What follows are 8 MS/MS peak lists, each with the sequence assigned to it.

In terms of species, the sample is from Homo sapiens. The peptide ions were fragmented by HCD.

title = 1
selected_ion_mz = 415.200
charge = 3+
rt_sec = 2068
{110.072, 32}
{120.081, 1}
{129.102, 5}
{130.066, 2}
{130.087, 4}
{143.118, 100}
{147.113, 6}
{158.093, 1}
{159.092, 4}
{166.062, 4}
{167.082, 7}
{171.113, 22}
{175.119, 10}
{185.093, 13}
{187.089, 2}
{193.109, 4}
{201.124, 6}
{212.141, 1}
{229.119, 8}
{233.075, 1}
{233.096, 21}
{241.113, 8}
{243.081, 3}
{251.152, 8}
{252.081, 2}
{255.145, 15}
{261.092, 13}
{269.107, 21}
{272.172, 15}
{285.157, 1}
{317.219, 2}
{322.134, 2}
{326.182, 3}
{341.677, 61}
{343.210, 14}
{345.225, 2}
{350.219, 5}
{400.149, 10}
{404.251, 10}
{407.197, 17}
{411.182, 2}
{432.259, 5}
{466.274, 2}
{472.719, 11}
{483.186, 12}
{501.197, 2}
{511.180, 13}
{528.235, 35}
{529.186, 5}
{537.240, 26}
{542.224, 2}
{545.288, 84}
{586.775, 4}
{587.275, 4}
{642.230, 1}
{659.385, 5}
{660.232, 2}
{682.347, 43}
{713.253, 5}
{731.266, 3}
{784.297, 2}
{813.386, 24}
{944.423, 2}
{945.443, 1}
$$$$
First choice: AVEMMHMAAPR
Confidence: firm, 99%
Species: Homo sapiens
Fragment annotation: imm(H) 110.07 | a2 143.12 | y1-NH3 158.09 | b2 171.11 | y1 175.12 | internal VE-CO 201.12 | internal VE 229.12 | internal EM-CO 233.10 | internal MH-CO 241.11 | internal EM-H2O 243.08 | y2-NH3 255.15 | internal EM 261.09 | internal MH 269.11 | y2 272.17 | y3-NH3 326.18 | y6++ 341.68 | y3 343.21 | internal MMH 400.15 | y7++ 407.20 | internal HMAA 411.18 | y8++ 472.72 | y9-H2O++ 528.24 | y9++ 537.24 | y5 545.29 | y10++ 586.78 | y10++ iso1 587.28 | y6 682.35 | y7 813.39 | y8 944.42

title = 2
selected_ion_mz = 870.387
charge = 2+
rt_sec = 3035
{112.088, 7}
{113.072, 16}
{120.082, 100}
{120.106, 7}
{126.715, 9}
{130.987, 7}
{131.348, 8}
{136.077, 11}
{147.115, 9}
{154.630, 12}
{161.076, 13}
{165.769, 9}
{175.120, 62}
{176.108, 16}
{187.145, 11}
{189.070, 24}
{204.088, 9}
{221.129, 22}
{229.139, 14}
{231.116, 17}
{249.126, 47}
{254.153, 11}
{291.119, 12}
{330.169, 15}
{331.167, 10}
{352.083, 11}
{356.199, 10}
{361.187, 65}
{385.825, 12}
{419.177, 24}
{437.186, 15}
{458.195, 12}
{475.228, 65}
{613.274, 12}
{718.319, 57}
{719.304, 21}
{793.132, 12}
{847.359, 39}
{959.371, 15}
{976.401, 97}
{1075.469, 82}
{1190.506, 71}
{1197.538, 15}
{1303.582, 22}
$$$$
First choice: GMFTLDVEENENGER
Confidence: firm, 99%
Species: Homo sapiens
Fragment annotation: imm(R-NH3) 112.09 | imm(F) 120.08 | a2 161.08 | y1 175.12 | b2 189.07 | internal FT-CO 221.13 | internal FT-H2O 231.12 | internal FT 249.13 | internal TLD 330.17 | y3 361.19 | b4-H2O 419.18 | b4 437.19 | y4 475.23 | y6 718.32 | y7 847.36 | y8-NH3 959.37 | y8 976.40 | y9 1075.47 | y10 1190.51 | y11 1303.58

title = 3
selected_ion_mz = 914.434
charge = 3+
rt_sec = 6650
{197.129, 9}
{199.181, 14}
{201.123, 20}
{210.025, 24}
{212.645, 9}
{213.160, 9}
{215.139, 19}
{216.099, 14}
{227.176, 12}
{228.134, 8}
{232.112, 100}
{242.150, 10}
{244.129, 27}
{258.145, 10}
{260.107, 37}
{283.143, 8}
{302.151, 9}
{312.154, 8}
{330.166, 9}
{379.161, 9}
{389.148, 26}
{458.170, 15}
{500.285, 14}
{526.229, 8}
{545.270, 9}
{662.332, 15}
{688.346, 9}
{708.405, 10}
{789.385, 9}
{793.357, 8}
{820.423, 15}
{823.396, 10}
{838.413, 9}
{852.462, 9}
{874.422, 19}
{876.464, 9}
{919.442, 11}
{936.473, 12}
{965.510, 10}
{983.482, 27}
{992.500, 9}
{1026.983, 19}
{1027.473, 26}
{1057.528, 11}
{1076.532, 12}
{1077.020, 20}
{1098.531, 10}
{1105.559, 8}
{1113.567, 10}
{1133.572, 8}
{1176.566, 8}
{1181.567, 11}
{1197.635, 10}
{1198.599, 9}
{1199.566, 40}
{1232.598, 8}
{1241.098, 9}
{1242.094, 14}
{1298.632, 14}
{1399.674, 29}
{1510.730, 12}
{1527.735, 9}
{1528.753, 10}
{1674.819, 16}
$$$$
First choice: C(+57.02)VESLVSQYFQTVTDYGKDLMEK picked at isotope +1
Confidence: good, 90%
Species: Homo sapiens
Fragment annotation: internal SL 201.12 | internal LV 213.16 | internal SQ 216.10 | a2 232.11 | internal KD 244.13 | y2-H2O 258.15 | b2 260.11 | internal ESL-H2O 312.15 | internal ESL 330.17 | internal SQY 379.16 | b3 389.15 | b4-H2O 458.17 | internal SQYF 526.23 | b6 688.35 | y7 820.42 | y15++ 919.44 | y8 983.48 | y17++ 1026.98 | y18++ 1076.53 | y9 1098.53 | y20++ 1176.57 | y10-H2O 1181.57 | y10 1199.57 | y21-NH3++ 1232.60 | y21++ 1241.10 | y11 1298.63 | y12 1399.67 | y13-NH3 1510.73 | y13 1527.74 | y14 1674.82

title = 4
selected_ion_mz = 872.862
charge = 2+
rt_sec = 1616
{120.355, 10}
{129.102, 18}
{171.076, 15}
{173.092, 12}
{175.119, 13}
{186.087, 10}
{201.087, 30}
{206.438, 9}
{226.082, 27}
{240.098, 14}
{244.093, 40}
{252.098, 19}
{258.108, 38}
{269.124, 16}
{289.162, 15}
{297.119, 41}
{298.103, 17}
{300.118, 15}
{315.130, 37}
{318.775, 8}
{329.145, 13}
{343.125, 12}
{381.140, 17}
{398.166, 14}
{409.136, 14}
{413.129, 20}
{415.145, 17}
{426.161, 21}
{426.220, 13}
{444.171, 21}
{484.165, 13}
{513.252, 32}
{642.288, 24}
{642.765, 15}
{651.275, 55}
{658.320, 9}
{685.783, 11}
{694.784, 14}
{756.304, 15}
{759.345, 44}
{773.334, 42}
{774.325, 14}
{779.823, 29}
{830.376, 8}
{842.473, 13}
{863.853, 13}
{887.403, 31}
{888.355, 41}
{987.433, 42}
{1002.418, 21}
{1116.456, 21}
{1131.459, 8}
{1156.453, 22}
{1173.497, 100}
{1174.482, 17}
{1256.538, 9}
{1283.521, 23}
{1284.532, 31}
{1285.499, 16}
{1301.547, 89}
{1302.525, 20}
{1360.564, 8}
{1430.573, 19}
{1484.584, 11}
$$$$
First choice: ENAEQGEVDMESHRN
Confidence: firm, 99%
Species: Homo sapiens
Fragment annotation: internal AE-CO 173.09 | internal NA 186.09 | internal AE 201.09 | b2-H2O 226.08 | internal EQ-H2O 240.10 | b2 244.09 | internal EQ 258.11 | y2 289.16 | b3-H2O 297.12 | b3-NH3 298.10 | b3 315.13 | internal AEQ 329.15 | b4-H2O 426.16 | y3 426.22 | b4 444.17 | y4 513.25 | y5 642.29 | y11-NH3++ 642.77 | y11++ 651.28 | y6-NH3 756.30 | y6 773.33 | precursor-H2O++ 863.85 | y7 888.36 | y8 987.43 | y9 1116.46 | y10-NH3 1156.45 | y10 1173.50 | y11-H2O 1283.52 | y11-NH3 1284.53 | y11 1301.55 | y12 1430.57 | y13-NH3 1484.58

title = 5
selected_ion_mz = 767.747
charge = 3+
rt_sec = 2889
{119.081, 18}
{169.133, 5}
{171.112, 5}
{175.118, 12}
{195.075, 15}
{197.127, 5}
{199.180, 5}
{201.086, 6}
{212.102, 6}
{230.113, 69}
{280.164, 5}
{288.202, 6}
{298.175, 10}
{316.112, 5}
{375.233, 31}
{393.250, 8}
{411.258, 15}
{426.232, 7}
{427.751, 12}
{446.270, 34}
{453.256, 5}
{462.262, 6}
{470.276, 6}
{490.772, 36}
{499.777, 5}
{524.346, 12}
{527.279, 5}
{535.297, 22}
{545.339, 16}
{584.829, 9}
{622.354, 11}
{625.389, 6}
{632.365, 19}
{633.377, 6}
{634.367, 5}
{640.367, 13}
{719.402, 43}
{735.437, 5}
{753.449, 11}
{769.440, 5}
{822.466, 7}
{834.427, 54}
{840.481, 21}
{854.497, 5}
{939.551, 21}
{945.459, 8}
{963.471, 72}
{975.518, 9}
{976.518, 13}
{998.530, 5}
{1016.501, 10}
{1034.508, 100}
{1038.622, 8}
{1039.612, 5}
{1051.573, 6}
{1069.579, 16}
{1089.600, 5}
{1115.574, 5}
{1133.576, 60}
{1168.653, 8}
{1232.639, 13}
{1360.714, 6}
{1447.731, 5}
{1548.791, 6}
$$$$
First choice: TQPVTIITSGAVVAEDSSVASLR
Confidence: firm, 99%
Species: Homo sapiens
Fragment annotation: internal PV-CO 169.13 | internal AV 171.11 | y1 175.12 | internal PV 197.13 | internal AE 201.09 | b2-H2O 212.10 | b2 230.11 | internal PVT-H2O 280.16 | y2 288.20 | internal PVT 298.18 | internal AED 316.11 | y3 375.23 | internal PVTI 411.26 | b4 426.23 | y4 446.27 | internal PVTII 524.35 | b5 527.28 | y5 545.34 | b6-H2O 622.35 | internal PVTIIT 625.39 | y6 632.37 | b6 640.37 | y7 719.40 | b7-H2O 735.44 | b7 753.45 | y8 834.43 | b8 854.50 | y9-H2O 945.46 | y9 963.47 | y10-H2O 1016.50 | y10 1034.51 | b11-H2O 1051.57 | b11 1069.58 | y11-H2O 1115.57 | y11 1133.58 | b12 1168.65 | y12 1232.64 | y15 1447.73 | y16 1548.79

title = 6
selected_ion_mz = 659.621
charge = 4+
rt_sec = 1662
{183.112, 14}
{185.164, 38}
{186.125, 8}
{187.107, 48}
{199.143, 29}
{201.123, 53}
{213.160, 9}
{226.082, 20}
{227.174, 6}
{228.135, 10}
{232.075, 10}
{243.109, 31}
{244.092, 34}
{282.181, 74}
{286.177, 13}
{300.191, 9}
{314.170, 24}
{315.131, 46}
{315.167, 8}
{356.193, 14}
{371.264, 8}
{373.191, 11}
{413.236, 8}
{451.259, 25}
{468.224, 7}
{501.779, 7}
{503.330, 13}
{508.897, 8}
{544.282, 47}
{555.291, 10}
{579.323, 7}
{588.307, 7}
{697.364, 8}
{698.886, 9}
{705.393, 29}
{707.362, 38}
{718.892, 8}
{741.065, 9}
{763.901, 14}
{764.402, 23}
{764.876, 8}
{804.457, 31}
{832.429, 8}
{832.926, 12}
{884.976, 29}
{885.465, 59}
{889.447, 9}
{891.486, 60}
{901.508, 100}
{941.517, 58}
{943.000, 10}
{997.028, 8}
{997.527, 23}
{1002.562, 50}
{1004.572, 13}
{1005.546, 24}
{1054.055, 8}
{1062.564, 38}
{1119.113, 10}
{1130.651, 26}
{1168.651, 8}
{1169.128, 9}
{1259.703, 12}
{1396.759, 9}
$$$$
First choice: LSVVLNQLC(+57.02)VLHEKTPVSDRVTK
Confidence: firm, 99%
Species: Homo sapiens
Fragment annotation: b2-H2O 183.11 | internal VL-CO 185.16 | internal SV 187.11 | internal VV 199.14 | b2 201.12 | internal VL 213.16 | internal LN 228.14 | internal NQ 243.11 | b3-H2O 282.18 | internal SVV 286.18 | b3 300.19 | internal LNQ 356.19 | internal LC(+57.02)V 373.19 | y8++ 451.26 | y9++ 501.78 | y4 503.33 | internal PVSDR 555.29 | y12++ 698.89 | y6 705.39 | y7 804.46 | y15++ 884.98 | y8 901.51 | y16++ 941.52 | y17-NH3++ 997.03 | y9 1002.56 | y17++ 1005.55 | y18-NH3++ 1054.06 | y18++ 1062.56 | y19++ 1119.11 | y10 1130.65 | y20++ 1168.65 | y11 1259.70 | y12 1396.76

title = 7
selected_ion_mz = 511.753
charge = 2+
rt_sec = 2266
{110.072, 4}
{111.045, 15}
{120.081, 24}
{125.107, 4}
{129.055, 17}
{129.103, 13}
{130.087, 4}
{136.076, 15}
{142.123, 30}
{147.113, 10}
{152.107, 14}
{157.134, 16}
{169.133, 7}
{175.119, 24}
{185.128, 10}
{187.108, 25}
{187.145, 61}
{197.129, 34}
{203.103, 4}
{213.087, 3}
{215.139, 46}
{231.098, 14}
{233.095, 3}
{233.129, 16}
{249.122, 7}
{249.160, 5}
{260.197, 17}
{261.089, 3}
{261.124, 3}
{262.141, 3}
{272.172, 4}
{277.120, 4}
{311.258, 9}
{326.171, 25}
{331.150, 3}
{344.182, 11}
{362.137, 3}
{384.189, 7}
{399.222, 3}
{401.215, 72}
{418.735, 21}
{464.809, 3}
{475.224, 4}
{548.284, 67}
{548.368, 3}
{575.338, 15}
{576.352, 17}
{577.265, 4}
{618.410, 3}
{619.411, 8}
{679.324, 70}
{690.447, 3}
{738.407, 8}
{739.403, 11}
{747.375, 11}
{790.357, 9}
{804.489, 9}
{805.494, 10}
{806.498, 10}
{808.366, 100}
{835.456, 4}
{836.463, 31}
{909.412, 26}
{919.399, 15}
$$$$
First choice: LTEMFPER
Confidence: firm, 99%
Species: Homo sapiens
Fragment annotation: imm(F) 120.08 | y1 175.12 | a2 187.15 | b2-H2O 197.13 | internal TE-CO 203.10 | internal TE-H2O 213.09 | b2 215.14 | internal TE 231.10 | internal EM-CO 233.10 | internal EM 261.09 | b3-H2O 326.17 | b3 344.18 | internal TEM 362.14 | y3-NH3 384.19 | y3 401.22 | b4 475.22 | y4 548.28 | y5 679.32 | y6-H2O 790.36 | y6 808.37 | y7 909.41

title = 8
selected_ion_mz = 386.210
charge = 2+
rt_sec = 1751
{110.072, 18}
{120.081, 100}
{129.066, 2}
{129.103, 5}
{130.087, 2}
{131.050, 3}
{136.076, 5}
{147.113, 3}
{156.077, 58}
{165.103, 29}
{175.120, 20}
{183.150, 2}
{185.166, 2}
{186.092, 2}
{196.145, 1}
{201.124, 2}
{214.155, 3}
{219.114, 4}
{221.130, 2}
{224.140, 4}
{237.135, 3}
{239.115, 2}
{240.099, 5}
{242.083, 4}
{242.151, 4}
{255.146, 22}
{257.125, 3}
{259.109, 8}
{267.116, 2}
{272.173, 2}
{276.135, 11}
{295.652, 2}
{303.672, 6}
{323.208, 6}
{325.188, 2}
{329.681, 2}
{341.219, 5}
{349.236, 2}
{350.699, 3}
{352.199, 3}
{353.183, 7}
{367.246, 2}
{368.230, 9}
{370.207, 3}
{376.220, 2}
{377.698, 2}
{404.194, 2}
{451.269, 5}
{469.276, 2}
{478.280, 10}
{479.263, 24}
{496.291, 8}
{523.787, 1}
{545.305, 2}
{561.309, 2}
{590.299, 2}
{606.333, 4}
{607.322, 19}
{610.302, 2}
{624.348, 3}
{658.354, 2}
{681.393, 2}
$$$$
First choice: FQQLVH
Confidence: good, 90%
Species: Homo sapiens
Fragment annotation: imm(H) 110.07 | imm(F) 120.08 | y1 156.08 | internal QL-CO 214.16 | y2-H2O 237.14 | internal QL 242.15 | y2 255.15 | internal QQ 257.13 | b2-NH3 259.11 | b2 276.14 | internal QLV 341.22 | y3 368.23 | internal QQL 370.21 | precursor-NH3++ 377.70 | b3 404.19 | internal QQLV 469.28 | y4-H2O 478.28 | y4-NH3 479.26 | y4 496.29 | y5-NH3 607.32 | y5 624.35